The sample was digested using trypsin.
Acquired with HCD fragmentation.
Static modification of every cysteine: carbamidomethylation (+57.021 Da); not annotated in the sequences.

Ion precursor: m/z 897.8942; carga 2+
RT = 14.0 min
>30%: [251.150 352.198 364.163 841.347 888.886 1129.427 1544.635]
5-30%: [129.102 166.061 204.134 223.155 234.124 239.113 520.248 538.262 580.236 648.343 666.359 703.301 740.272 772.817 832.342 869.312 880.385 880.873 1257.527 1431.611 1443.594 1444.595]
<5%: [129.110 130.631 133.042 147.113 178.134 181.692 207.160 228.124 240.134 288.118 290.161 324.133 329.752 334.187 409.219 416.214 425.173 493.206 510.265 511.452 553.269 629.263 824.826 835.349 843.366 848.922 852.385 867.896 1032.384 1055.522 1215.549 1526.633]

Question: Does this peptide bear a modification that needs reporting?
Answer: Modifications to report: none.

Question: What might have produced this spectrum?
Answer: IHTGEKPYECSECGK
How sure: 0.90

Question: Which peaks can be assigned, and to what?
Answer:
y1+	147.113
y2+	204.134
y3+	364.163
y4+	493.206
y5+	580.236
y6+	740.272
y7+	869.312
y8+	1032.384
y9+	1129.427
y10+	1257.527
y10++	629.263
y12+	1443.594
y13+	1544.635
y13++	772.817
y14++	841.347
b2+	251.150
b3+	352.198
b4+	409.219
b5+	538.262
b6+	666.359
b9+	1055.522
b10+	1215.549
b12+	1431.611
b14++	824.826
y1-H2O+	129.102
y13-H2O+	1526.633
y14-H2O++	832.342
b3-H2O+	334.187
b5-H2O+	520.248
b6-H2O+	648.343
a2+	223.155
a5+	510.265
parent-H2O++	888.886
int. HT	239.113
int. TGE	288.118
int. TGEK	416.214
Imm-C(cam)	133.042
y12+ 13C	1444.595

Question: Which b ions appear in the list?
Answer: b2, b3, b4, b5, b6, b9, b10, b12 and b14.

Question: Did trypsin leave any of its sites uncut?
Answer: No missed sites.

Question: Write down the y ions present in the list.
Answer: y1, y2, y3, y4, y5, y6, y7, y8, y9, y10, y12, y13 and y14.

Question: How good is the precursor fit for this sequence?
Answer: From the calculated m/z, 897.8929, an error of +1.4 ppm follows.